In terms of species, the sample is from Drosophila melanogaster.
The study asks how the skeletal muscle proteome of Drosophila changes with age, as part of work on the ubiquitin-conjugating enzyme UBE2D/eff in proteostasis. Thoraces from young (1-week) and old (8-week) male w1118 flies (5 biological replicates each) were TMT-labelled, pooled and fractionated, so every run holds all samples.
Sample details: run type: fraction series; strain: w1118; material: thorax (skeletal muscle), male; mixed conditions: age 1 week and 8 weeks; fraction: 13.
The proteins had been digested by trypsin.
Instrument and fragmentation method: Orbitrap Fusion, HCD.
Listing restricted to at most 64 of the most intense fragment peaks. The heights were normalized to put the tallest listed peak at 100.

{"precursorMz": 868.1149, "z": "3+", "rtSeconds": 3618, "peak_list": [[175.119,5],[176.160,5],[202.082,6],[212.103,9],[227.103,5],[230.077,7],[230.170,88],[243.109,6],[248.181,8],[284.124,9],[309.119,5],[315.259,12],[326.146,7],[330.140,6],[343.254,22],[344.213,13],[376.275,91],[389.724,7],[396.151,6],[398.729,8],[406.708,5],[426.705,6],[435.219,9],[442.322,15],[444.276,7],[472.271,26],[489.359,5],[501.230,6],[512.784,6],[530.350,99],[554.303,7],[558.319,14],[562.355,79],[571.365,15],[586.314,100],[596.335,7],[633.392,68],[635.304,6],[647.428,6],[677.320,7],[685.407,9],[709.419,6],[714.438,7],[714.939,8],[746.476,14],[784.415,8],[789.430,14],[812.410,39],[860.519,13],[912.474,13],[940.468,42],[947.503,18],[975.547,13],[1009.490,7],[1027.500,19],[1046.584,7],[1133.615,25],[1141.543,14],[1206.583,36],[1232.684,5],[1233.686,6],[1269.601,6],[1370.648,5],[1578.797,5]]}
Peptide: [TMT6plex]-NQNPEGASNQTVSADNLAWK[TMT6plex]
Probability: 0.99
Mass error: +1.5 ppm
Cleavages seen: 17 of 19
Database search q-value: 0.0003
Source protein: E3 ubiquitin-protein ligase Ufd4 (Ufd4, Q9VL06)
Marked peaks:
  202.082 internal SN
  212.103 internal NP
  227.103 internal PE
  230.077 internal DN
  230.170 intact tag
  243.109 internal QN
  284.124 internal PEG
  330.140 internal SNQ
  344.213 b1
  376.275 y1
  444.276 a2
  472.271 b2
  558.319 a3
  562.355 y2
  586.314 b3
  633.392 y3
  746.476 y4
  784.415 a5
  812.410 b5
  860.519 y5
  912.474 a7
  940.468 b7
  975.547 y6
  1009.490 b8-H2O
  1027.500 b8
  1046.584 y7
  1133.615 y8
  1141.543 b9
  1232.684 y9
  1233.686 y9 isotope
  1269.601 b10
  1370.648 b11